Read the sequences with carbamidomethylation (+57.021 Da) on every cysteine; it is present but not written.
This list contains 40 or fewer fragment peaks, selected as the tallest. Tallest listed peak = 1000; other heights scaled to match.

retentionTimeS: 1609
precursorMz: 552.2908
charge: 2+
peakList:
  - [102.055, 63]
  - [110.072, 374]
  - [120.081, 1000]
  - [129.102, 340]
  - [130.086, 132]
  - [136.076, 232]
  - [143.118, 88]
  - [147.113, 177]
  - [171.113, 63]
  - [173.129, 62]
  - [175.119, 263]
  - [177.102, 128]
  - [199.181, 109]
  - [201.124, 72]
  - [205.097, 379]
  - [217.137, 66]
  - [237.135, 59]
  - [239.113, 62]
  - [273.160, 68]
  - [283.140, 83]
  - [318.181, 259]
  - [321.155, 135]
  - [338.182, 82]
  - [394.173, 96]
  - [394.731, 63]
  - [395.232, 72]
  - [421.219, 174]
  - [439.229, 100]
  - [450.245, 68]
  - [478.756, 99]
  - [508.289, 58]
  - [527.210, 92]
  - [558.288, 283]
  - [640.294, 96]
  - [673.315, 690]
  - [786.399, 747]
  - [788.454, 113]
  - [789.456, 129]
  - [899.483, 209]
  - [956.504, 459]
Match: TVGGKEDVIW
Confidence in the match: 0.40
Alternatives: -
Assignments: 102.06 = immonium E | 173.13 = a2 | 201.12 = b2 | 205.10 = y1 | 318.18 = y2 | 450.25 = b9^2 | 786.40 = b8 | 899.48 = b9

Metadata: Organisms in this study: Homo sapiens and Mycobacterium tuberculosis H37Rv. Experimental condition: material: exhaled breath condensate; extract: total protein, trypsin digest. The sample was digested using trypsin. The peptides were measured on Q Exactive HF-X.